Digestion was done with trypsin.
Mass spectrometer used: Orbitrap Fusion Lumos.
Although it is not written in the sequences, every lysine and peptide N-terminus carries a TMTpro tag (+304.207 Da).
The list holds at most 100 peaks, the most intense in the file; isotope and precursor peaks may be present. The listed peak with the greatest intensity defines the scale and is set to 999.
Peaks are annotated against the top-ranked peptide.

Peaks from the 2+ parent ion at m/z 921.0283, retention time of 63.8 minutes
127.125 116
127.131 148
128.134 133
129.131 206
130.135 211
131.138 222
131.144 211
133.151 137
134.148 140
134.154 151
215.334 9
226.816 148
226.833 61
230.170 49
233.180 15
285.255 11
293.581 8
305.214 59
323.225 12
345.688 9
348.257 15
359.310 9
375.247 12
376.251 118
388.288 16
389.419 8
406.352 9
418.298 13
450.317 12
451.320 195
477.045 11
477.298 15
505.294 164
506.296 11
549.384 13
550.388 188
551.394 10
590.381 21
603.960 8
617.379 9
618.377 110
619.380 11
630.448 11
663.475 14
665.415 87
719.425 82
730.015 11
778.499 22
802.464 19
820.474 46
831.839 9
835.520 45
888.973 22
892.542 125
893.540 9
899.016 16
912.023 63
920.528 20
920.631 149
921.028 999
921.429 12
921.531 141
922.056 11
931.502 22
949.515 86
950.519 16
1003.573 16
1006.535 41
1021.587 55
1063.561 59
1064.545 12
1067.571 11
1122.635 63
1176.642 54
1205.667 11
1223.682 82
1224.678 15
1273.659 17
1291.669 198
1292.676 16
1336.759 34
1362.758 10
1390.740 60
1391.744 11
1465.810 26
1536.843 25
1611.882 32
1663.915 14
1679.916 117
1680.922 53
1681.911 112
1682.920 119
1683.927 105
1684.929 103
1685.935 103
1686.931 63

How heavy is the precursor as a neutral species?
It comes to 1840.042 Da, via (m/z − 1.00728) × 2.

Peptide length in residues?
12 residues in total.

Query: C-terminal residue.
It is lysine (K).

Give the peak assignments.
ion	m/z
p++	921.028
tag reporter	131.138
tag reporter	131.144
tag reporter	130.135
tag reporter	129.131
b10	1291.669
y1	451.320
y2	550.388
b2	505.294
tag reporter	134.154
tag reporter	127.131
p++ isotope	921.531
tag reporter	134.148
tag reporter	133.151
tag reporter	128.134
y6	892.542
b1	376.251
tag reporter	127.125
b3	618.377
y3	665.415
b6	949.515
y9	1223.682
b4	719.425
p-H2O++	912.023
y8	1122.635
b11	1390.740
b8	1063.561
tag ion	305.214
y7	1021.587
b9	1176.642
b5	820.474
y5	835.520
b7	1006.535
y10	1336.759
y11	1465.810
y4	778.499
b6-H2O	931.502
a3	590.381
b5-H2O	802.464
b10-H2O	1273.659
b10 isotope	1292.676
b6 isotope	950.519
y7-H2O	1003.573
y9 isotope	1224.678
a2	477.298
a1	348.257
y9-H2O	1205.667
b3 isotope	619.380
b11 isotope	1391.744
b2 isotope	506.296
y2 isotope	551.394
y6 isotope	893.540

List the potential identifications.
1. AELTTEGGLDVK [99%]

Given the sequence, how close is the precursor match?
Using the theoretical m/z of 921.0292, one obtains an error of -1.0 ppm.

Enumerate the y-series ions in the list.
y1, y2, y3, y4, y5, y6, y7, y8, y9, y10 and y11.